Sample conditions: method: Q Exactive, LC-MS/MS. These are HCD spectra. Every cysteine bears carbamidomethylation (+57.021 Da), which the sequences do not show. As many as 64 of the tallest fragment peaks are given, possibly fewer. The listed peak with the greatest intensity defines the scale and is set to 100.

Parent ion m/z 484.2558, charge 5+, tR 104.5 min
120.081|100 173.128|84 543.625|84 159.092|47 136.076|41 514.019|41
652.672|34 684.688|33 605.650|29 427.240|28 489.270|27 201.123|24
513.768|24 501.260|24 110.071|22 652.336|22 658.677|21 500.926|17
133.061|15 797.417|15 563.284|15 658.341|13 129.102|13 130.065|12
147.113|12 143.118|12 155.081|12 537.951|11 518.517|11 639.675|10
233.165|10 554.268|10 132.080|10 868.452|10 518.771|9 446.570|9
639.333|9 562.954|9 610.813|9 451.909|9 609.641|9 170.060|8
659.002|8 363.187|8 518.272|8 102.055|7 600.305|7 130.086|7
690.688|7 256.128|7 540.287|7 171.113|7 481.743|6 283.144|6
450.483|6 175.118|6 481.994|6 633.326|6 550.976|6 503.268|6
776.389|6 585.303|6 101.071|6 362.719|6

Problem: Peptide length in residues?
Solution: It contains 19 residues.

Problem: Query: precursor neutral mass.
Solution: The value is 2416.243 Da, the product of (m/z − 1.00728) and 5.

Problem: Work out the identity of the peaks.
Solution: 147.113 [y1]; 362.719 [y5^2]; 427.240 [y6^2]; 489.270 [y11^3]; 543.625 [y12^3]; 605.650 [y13^3]; 639.333 [y14^3]; 658.341 [y15^3]; 690.688 [y16^3]; 201.123 [b2]; 129.102 [y1-H2O]; 130.086 [y1-NH3]; 585.303 [b6-H2O]; 173.128 [a2]; 155.081 [internal PG]; 256.128 [internal PGT]; 101.071 [immonium Q]; 102.055 [immonium E]; 110.071 [immonium H]; 120.081 [immonium F]; 136.076 [immonium Y]; 159.092 [immonium W]; 658.677 [y15^3 13C]

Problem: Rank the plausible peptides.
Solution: SLFPGTWYLERVDEQHRRK
Confidence: 99%

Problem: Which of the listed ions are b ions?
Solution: b2.

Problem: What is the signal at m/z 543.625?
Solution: m/z 543.625 is identified as y12^3, representing the last 12 residues (YLERVDEQHRRK), charge 3+.